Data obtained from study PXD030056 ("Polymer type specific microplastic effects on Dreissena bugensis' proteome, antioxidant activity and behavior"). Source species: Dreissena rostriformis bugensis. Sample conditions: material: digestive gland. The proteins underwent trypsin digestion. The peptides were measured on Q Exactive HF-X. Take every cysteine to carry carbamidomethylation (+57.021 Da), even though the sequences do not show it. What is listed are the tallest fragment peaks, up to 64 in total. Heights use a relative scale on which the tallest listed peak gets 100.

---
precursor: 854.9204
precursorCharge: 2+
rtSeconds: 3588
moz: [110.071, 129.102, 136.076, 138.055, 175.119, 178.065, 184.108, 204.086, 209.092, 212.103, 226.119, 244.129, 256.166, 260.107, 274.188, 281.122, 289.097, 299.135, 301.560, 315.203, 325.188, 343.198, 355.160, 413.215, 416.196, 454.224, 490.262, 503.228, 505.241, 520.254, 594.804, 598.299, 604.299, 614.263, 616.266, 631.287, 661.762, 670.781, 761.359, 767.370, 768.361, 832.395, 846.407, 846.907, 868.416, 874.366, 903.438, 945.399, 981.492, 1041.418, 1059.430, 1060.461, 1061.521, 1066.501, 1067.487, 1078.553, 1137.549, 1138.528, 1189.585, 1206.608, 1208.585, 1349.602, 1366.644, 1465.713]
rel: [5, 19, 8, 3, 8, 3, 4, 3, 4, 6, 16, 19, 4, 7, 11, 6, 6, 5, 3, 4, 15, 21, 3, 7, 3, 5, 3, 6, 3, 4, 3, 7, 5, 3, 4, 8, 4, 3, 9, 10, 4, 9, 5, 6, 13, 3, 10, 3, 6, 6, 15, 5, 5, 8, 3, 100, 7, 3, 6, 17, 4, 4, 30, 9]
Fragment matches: 175.119: y1 +R, 274.188: y2 +V, 490.262: y4 +SE, 604.299: y5 +N, 767.370: y6 +Y, 868.416: y7 +T, 981.492: y8 +L, 1078.553: y9 +P, 1206.608: y10 +Q, 1366.644: y11 +C, 1465.713: y12 +V, 244.129: b2 +DK, 343.198: b3 +V, 503.228: b4 +C, 631.287: b5 +Q, 1061.521: y9-NH3, 1189.585: y10-NH3, 594.804: y10-H2O 2+, 226.119: b2-H2O, 325.188: b3-H2O, 614.263: b5-NH3, 315.203: a3, 846.407: prec-NH3 2+, 260.107: int VC, 289.097: int CQ, 136.076: immonium Y, 846.907: prec-NH3 2+ M+1
Suggested sequence: DKVCQPLTYNSEVR
Probability: 0.99
Not ruled out: n/a
Molecular formula: C72H117N21O25S
Calculated mass: 1707.8250 Da
Mass error: +0.7 ppm
Residues whose order the peaks leave open: D1-K2, S11-E12